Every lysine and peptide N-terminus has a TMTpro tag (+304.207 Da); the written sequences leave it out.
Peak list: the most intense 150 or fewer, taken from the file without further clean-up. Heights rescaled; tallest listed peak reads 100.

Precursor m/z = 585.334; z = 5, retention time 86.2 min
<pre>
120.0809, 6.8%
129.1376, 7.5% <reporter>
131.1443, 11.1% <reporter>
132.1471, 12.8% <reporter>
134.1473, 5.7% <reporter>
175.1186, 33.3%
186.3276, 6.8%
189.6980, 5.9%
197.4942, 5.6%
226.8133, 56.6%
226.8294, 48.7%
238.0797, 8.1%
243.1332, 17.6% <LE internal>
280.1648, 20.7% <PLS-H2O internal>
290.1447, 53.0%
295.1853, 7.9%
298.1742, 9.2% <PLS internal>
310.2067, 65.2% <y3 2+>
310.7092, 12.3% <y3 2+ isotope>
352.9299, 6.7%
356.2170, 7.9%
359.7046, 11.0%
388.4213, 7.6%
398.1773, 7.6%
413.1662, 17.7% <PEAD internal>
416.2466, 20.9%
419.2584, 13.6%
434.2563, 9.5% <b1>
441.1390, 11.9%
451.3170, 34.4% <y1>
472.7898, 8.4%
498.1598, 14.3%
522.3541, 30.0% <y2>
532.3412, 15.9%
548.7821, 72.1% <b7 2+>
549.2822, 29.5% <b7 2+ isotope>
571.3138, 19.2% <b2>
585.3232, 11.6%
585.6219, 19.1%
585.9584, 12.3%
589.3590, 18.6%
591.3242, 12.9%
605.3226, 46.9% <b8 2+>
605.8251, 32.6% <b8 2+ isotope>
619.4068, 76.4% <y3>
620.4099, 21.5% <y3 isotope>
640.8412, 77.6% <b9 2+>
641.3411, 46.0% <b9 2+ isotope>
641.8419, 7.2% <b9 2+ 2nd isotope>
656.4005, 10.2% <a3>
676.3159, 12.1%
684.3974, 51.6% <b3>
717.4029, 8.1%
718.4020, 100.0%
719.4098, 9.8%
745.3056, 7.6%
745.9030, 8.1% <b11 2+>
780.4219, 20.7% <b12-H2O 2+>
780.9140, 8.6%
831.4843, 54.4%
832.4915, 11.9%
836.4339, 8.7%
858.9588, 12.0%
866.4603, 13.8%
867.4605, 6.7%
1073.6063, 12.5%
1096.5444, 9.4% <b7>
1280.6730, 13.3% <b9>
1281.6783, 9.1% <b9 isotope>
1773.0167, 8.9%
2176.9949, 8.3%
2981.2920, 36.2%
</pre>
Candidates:
* EHIPEADLAPLSVLEQSGLPAK - 0.90
Monoisotopic mass: 2921.6359 Da; Bond coverage: 10 of 21; Order not shown by the fragments: P4-D7, P10-L11, S12-L19

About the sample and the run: The enzyme used for digestion was trypsin. Mass spectrometer: Orbitrap Fusion Lumos.